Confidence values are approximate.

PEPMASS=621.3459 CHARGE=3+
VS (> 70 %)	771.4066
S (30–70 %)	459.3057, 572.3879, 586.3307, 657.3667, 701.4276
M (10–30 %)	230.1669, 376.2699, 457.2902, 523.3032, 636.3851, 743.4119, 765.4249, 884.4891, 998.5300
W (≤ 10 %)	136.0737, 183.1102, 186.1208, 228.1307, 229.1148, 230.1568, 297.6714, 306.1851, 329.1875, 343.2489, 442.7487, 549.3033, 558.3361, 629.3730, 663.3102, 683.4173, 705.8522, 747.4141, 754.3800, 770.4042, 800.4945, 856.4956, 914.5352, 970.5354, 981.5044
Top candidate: [+229.1629]-LNEANLNVELM[+15.9949]K[+229.1629] (0.99)
Modified residues: a TMT 6/10/11-plex tag on the N-terminus, oxidation on M11 and a TMT 6/10/11-plex tag on K12
Formula: C75[13C]8H142N18[15N]2O25S
Share of listed intensity explained: 89%
From protein: N-terminal kinase-like protein (Scyl1, Q9EQC5)
Location: 419-430
Organism: Mus musculus
Neutral mass: 1861.016 Da
Matched peaks: 771.4066 [b5]; 586.3307 [b3]; 657.3667 [b4]; 572.3879 [y3-CH4SO]; 459.3057 [y2-CH4SO]; 701.4276 [y4-CH4SO]; 376.2699 [y1]; 998.5300 [b7]; 523.3032 [y2]; 230.1669 [cleaved tag]; 884.4891 [b6]; 636.3851 [y3]; 457.2902 [b2]; 743.4119 [a5]; 765.4249 [y4]; 558.3361 [a3]; 800.4945 [y5-CH4SO]; 228.1307 [internal NL]; 343.2489 [b1]; 856.4956 [a6]; 981.5044 [b7-NH3]; 629.3730 [a4]; 914.5352 [y6-CH4SO]; 754.3800 [b5-NH3]; 970.5354 [a7]; 747.4141 [y4-H2O]; 229.1148 [internal VE]

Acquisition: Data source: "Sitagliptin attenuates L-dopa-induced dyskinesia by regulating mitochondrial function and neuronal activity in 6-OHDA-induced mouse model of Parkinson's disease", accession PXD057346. This sample is of Mus musculus origin. Sample conditions: run type: fraction series; material: striatum; mixed conditions: vehicle + L-dopa and sitagliptin + L-dopa; fraction: fraction 01. For digestion, trypsin was used. Mass spectrometer: Orbitrap Exploris 240. Fragmentation method: HCD.